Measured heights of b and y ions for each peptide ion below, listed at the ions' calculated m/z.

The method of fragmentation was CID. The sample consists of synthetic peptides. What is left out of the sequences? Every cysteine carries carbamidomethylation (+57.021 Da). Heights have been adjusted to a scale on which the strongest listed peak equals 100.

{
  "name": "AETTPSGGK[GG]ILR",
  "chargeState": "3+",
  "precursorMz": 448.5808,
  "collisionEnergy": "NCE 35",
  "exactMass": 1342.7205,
  "peaks": [[175.119, 3, "y(1)"], [201.087, 23, "b(2)"], [288.203, 3, "y(2)"], [302.135, 3, "b(3)"], [350.727, 2, "y(5)++"], [379.238, 2, "y(6)++"], [401.287, 4, "y(3)"], [403.182, 1, "b(4)"], [422.754, 1, "y(7)++"], [471.280, 51, "y(8)++"], [472.228, 4, "b(9)++"], [521.804, 17, "y(9)++"], [528.770, 1, "b(10)++"], [572.328, 100, "y(10)++"], [587.267, 4, "b(6)"], [636.849, 4, "y(11)++"], [941.553, 2, "y(8)"]]
}

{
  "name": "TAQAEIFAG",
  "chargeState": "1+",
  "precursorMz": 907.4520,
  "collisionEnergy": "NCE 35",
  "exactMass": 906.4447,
  "peaks": [[501.230, 5, "b(5)"], [607.309, 2, "y(6)"], [614.314, 30, "b(6)"], [735.367, 3, "y(7)"], [761.383, 43, "b(7)"], [832.420, 100, "b(8)"]]
}

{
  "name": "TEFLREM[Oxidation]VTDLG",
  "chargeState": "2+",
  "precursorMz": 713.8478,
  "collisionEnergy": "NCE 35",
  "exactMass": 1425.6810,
  "peaks": [[231.098, 2, "b(2)"], [304.150, 2, "y(3)"], [378.166, 2, "b(3)"], [405.198, 5, "y(4)"], [491.250, 2, "b(4)"], [504.266, 4, "y(5)"], [511.752, 10, "b(8)++"], [525.268, 7, "y(9)++"], [562.276, 4, "b(9)++"], [598.803, 12, "y(10)++"], [619.790, 99, "b(10)++"], [647.351, 6, "b(5)"], [651.302, 2, "y(6)"], [663.324, 2, "y(11)++"], [676.332, 100, "b(11)++"], [776.394, 3, "b(6)"], [780.344, 2, "y(7)"], [923.429, 9, "b(7)"], [936.445, 5, "y(8)"], [1022.498, 23, "b(8)"], [1049.530, 3, "y(9)"], [1123.545, 11, "b(9)"], [1196.598, 4, "y(10)"], [1238.572, 15, "b(10)"]]
}

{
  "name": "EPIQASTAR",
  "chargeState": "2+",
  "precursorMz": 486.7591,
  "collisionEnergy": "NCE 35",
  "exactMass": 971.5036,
  "peaks": [[175.119, 8, "y(1)"], [246.156, 15, "y(2)"], [317.169, 11, "y(6)++"], [340.187, 2, "b(3)"], [347.204, 31, "y(3)"], [373.711, 53, "y(7)++"], [422.238, 9, "y(8)++"], [434.236, 99, "y(4)"], [468.245, 32, "b(4)"], [505.273, 100, "y(5)"], [633.331, 37, "y(6)"], [746.416, 7, "y(7)"]]
}